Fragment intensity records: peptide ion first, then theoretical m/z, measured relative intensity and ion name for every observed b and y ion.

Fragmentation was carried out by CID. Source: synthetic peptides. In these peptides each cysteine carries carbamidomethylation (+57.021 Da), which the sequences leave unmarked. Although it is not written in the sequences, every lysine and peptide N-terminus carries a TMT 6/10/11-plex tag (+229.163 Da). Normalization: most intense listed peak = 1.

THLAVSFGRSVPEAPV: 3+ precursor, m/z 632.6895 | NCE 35
215.14   0.070 "y2+"
286.18   0.020 "y3+"
512.27   0.190 "y5+"
599.85   0.040 "b9++"
611.34   0.010 "y6+"
643.36   0.010 "b10++"
692.90   0.720 "b11++"
805.95   0.050 "b13++"
841.46   1.000 "b14++"

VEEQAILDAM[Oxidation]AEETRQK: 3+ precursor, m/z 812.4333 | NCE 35
329.24   0.134 "b1+"
330.72   0.090 "y3++"
376.28   0.358 "y1+"
381.25   0.448 "y4++"
445.77   0.254 "y5++"
458.28   0.239 "b2+"
504.33   0.239 "y2+"
510.29   0.030 "y6++"
545.81   0.179 "y7++"
587.32   0.343 "b3+"
619.32   0.075 "y8++"
654.84   0.761 "y9++"
660.44   0.090 "y3+"
712.36   0.119 "y10++"
715.38   0.194 "b4+"
761.48   0.164 "y4+"
768.90   0.224 "y11++"
786.42   0.448 "b5+"
825.44   0.090 "y12++"
860.96   0.134 "y13++"
890.53   0.090 "y5+"
899.50   0.269 "b6+"
924.99   0.299 "y14++"
966.48   0.209 "b15++"
989.51   0.299 "y15++"
1012.59   0.224 "b7+"
1019.57   0.045 "y6+"
1030.51   0.313 "b16++"
1054.03   0.448 "y16++"
1090.61   0.104 "y7+"
1127.61   1.000 "b8+"
1198.65   0.075 "b9+"
1308.68   0.045 "y9+"
1345.69   0.015 "b10+"
1416.72   0.030 "b11+"
1423.70   0.030 "y10+"
1545.77   0.030 "b12+"
1674.81   0.045 "b13+"

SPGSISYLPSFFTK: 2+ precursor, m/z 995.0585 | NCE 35
317.20   0.080 "b1+"
376.28   0.060 "y1+"
471.28   0.020 "b3+"
477.32   0.070 "y2+"
558.31   0.090 "b4+"
624.39   0.100 "y3+"
671.39   0.120 "b5+"
758.42   0.110 "b6+"
759.92   0.020 "y11++"
771.46   0.050 "y4+"
836.96   0.140 "y13++"
858.49   0.040 "y5+"
921.49   0.210 "b7+"
955.55   1.000 "y6+"
1034.57   0.450 "b8+"
1068.63   0.210 "y7+"
1218.66   0.020 "b10+"
1231.69   0.110 "y8+"
1318.72   0.250 "y9+"
1365.73   0.030 "b11+"
1431.81   0.050 "y10+"
1512.79   0.040 "b12+"
1518.84   0.020 "y11+"
1575.86   0.020 "y12+"
1613.84   0.040 "b13+"
1672.91   0.300 "y13+"

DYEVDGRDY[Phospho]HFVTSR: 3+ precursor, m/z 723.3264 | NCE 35
262.15   0.010 "y2+"
345.20   0.050 "b1+"
363.20   0.050 "y3+"
462.27   0.040 "y4+"
508.26   0.020 "b2+"
532.76   0.030 "b7++"
590.28   0.080 "b8++"
609.34   0.060 "y5+"
630.78   0.030 "y9++"
637.30   0.110 "b3+"
659.29   1.000 "y10++"
711.79   0.110 "b9++"
716.80   0.020 "y11++"
736.37   0.030 "b4+"
746.39   0.020 "y6+"
766.34   0.080 "y12++"
780.32   0.060 "b10++"
851.40   0.610 "b5+"
853.86   0.090 "b11++"
903.39   0.080 "b12++"
908.42   0.010 "b6+"
912.39   0.060 "y14++"
989.42   0.060 "y7+"
997.43   0.020 "b14++"
1104.45   0.030 "y8+"

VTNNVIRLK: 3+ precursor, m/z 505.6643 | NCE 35
323.23   0.042 "y3++"
329.24   0.333 "b1+"
376.28   0.750 "y1+"
379.78   0.125 "y4++"
429.31   0.125 "y5++"
430.29   0.125 "b2+"
486.33   0.208 "y6++"
489.36   0.833 "y2+"
513.82   0.542 "b7++"
543.35   0.083 "y7++"
544.33   0.292 "b3+"
570.36   0.167 "b8++"
593.88   1.000 "y8++"
645.46   0.042 "y3+"
658.37   0.917 "b4+"
757.44   0.458 "b5+"
758.54   0.250 "y4+"
870.52   0.083 "b6+"

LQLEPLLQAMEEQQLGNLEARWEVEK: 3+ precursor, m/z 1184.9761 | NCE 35
343.25   0.020 "b1+"
376.28   0.050 "y1+"
471.31   0.130 "b2+"
505.32   0.040 "y2+"
573.83   0.080 "y7++"
584.40   0.090 "b3+"
604.39   0.060 "y3+"
713.44   0.310 "b4+"
733.43   0.030 "y4+"
751.91   0.010 "y10++"
780.42   0.040 "y11++"
810.49   0.010 "b5+"
836.96   0.040 "y12++"
900.99   0.030 "y13++"
919.51   0.050 "y5+"
923.58   0.090 "b6+"
965.02   0.110 "y14++"
1029.54   0.130 "y15++"
1036.66   0.090 "b7+"
1075.61   0.030 "y6+"
1094.07   0.040 "y16++"
1146.65   0.060 "y7+"
1159.59   0.080 "y17++"
1164.72   0.080 "b8+"
1195.10   0.050 "y18++"
1235.76   0.060 "b9+"
1259.13   0.050 "y19++"
1275.69   0.030 "y8+"
1315.68   0.120 "y20++"
1317.71   0.030 "b21++"
1366.80   0.040 "b10+"
1372.22   0.020 "y21++"
1388.77   0.030 "y9+"
1410.75   0.020 "b22++"
1420.74   1.000 "y22++"
1475.27   0.070 "b23++"
1485.27   0.220 "y23++"
1495.84   0.070 "b11+"
1502.82   0.030 "y10+"
1524.80   0.110 "b24++"
1541.81   0.220 "y24++"
1559.84   0.080 "y11+"
1589.33   0.290 "b25++"
1605.84   0.210 "y25++"
1624.88   0.060 "b12+"
1672.92   0.050 "y12+"
1752.94   0.020 "b13+"
1800.98   0.020 "y13+"
1881.00   0.020 "b14+"
1929.04   0.020 "y14+"
1994.08   0.020 "b15+"

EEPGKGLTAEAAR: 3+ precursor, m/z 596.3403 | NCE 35
175.12   0.050 "y1+"
317.19   0.230 "y3+"
359.21   0.150 "b1+"
446.24   0.010 "y4+"
488.26   0.500 "b2+"
500.30   0.180 "b5++"
517.27   0.030 "y5+"
528.81   0.110 "b6++"
573.35   0.030 "y9++"
585.31   0.140 "b3+"
601.86   0.020 "y10++"
618.32   0.070 "y6+"
635.87   0.130 "b8++"
642.33   0.020 "b4+"
650.38   0.730 "y11++"
671.39   0.220 "b9++"
714.90   0.270 "y12++"
731.40   0.020 "y7+"
735.91   1.000 "b10++"
771.43   0.260 "b11++"
788.43   0.070 "y8+"
806.95   0.390 "b12++"
1145.68   0.020 "y9+"

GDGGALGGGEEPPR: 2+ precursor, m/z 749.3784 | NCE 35
272.17   0.010 "y2+"
287.19   0.030 "b1+"
369.22   0.700 "y3+"
402.22   0.440 "b2+"
459.24   0.030 "b3+"
498.27   0.190 "y4+"
516.26   0.060 "b4+"
587.30   0.180 "b5+"
684.33   0.030 "y6+"
700.38   0.200 "b6+"
741.35   0.040 "y7+"
757.40   0.070 "b7+"
798.37   0.160 "y8+"
814.43   0.070 "b8+"
871.45   0.070 "b9+"
911.46   0.090 "y9+"
982.50   0.050 "y10+"
1000.49   0.480 "b10+"
1039.52   0.040 "y11+"
1096.54   0.550 "y12+"
1129.53   1.000 "b11+"
1211.57   0.030 "y13+"
1226.59   0.020 "b12+"
1323.64   0.020 "b13+"

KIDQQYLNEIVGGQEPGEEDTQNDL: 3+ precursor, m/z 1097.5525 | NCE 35
408.27   0.020 "b3++"
536.33   0.030 "b5++"
587.43   0.010 "b1+"
590.28   0.010 "y5+"
617.86   0.070 "b6++"
674.41   0.110 "b7++"
700.51   0.010 "b2+"
705.30   0.010 "y6+"
731.43   0.080 "b8++"
795.95   0.290 "b9++"
815.54   0.130 "b3+"
834.35   0.020 "y7+"
852.49   0.450 "b10++"
902.02   1.000 "b11++"
930.54   0.210 "b12++"
943.60   0.010 "b4+"
959.05   0.080 "b13++"
1020.41   0.020 "y9+"
1023.08   1.000 "b14++"
1071.66   0.020 "b5+"
1087.60   0.060 "b15++"
1117.46   0.450 "y10+"
1136.12   0.020 "b16++"
1164.63   0.030 "b17++"
1229.15   0.140 "b18++"
1234.72   0.010 "b6+"
1246.51   0.260 "y11+"
1293.68   0.100 "b19++"
1347.80   0.020 "b7+"
1351.19   0.040 "b20++"
1374.57   0.030 "y12+"
1401.71   0.030 "b21++"
1431.59   0.070 "y13+"
1465.74   0.070 "b22++"
1488.61   0.350 "y14+"
1587.68   0.090 "y15+"
1590.89   0.010 "b9+"
1700.76   0.020 "y16+"
1703.97   0.020 "b10+"
1943.85   0.010 "y18+"

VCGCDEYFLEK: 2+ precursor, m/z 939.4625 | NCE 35
329.24   0.160 "b1+"
376.28   0.360 "y1+"
489.27   0.130 "b2+"
505.32   0.240 "y2+"
546.29   0.050 "b3+"
618.40   0.260 "y3+"
706.32   0.070 "b4+"
765.47   0.300 "y4+"
821.35   1.000 "b5+"
928.53   0.190 "y5+"
950.39   0.230 "b6+"
1057.58   0.740 "y6+"
1113.45   0.270 "b7+"
1172.60   0.130 "y7+"
1260.52   0.280 "b8+"
1332.63   0.070 "y8+"
1373.61   0.240 "b9+"
1389.66   0.210 "y9+"
1502.65   0.440 "b10+"
1549.69   0.380 "y10+"

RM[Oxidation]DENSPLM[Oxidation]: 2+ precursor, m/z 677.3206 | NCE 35
376.19   0.500 "y3+"
594.80   0.750 "b8++"
648.33   1.000 "b3+"
978.45   0.250 "b6+"